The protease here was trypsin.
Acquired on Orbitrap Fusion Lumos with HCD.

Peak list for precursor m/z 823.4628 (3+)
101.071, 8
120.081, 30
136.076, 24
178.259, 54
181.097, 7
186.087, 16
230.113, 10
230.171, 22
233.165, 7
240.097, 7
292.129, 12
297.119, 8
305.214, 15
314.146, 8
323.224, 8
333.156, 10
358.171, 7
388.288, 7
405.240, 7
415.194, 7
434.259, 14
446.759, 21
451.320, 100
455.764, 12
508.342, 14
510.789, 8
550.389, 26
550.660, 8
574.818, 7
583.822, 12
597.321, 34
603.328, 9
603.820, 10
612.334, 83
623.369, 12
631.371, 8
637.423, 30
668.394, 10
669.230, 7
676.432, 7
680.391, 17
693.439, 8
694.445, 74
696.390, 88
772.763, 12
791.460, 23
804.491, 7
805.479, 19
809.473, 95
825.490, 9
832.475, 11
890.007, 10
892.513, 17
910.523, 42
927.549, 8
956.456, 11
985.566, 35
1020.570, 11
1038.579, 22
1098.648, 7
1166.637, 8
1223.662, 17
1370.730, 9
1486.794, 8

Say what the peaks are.
451.320 y1; 550.389 y2; 637.423 y3; 694.445 y4; 985.566 y6; 1098.648 y7; 623.369 y8(2+); 434.259 b1; 597.321 b2; 696.390 b3; 809.473 b4; 910.523 b5; 1038.579 b6; 1166.637 b7; 1223.662 b8; 1370.730 b9; 676.432 y4-H2O; 804.491 y5-H2O; 805.479 y5-NH3; 791.460 b4-H2O; 892.513 b5-H2O; 1020.570 b6-H2O; 668.394 a3; 186.087 internal QG; 230.113 internal TQ; 292.129 internal YQ; 314.146 internal QQG; 333.156 internal QGF; 358.171 internal TQQ; 415.194 internal TQQG; 101.071 imm. Q; 120.081 imm. F; 136.076 imm. Y; 305.214 intact tag

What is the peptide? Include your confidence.
(tmtpro)-EYVLTQQGFIYQGSVK(tmtpro) - 0.99

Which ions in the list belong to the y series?
y1, y2, y3, y4, y6, y7 and y8.